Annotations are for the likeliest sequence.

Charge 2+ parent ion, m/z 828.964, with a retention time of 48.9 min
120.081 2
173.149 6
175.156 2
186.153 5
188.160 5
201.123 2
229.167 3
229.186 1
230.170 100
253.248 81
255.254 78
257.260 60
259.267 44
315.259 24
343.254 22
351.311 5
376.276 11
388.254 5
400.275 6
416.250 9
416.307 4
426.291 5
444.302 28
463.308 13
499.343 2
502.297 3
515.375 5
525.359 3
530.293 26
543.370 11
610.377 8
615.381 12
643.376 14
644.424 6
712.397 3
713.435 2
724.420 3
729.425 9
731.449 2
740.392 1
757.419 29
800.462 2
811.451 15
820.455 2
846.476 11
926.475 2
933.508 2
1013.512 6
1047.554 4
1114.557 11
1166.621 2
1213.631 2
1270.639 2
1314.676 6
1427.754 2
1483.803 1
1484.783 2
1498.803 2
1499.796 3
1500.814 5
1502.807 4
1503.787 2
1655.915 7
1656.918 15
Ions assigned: 230.170 tag ion, 444.302 b2, 315.259 a1, 343.254 b1, 811.451 y5, 1656.918 precursor, 463.308 y2, 846.476 b6, 376.276 y1, 1114.557 y8, 543.370 b3, 610.377 y3, 1013.512 y7, 644.424 b4, 1314.676 y10, 426.291 b2-H2O, 515.375 a3, 416.307 a2, 1047.554 b8, 724.420 y4, 525.359 b3-H2O, 933.508 b7, 1213.631 y9, 926.475 y6, 731.449 b5, 713.435 b5-H2O, 120.081 imm F, 820.455 precursor-NH3++
Peptide candidates:
1. (+229.16)-ITVTSDSNFSK(+229.16) [99%]
Modifications: a TMT 6/10/11-plex tag on the N-terminus and a TMT 6/10/11-plex tag on K11; Molecular formula: C67[13C]8H123N15[15N]2O24

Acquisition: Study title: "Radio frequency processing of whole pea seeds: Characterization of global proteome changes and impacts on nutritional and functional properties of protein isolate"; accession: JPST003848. organism=Lathyrus oleraceus subsp. oleraceus. Digestion protease: trypsin. Measured on Q Exactive.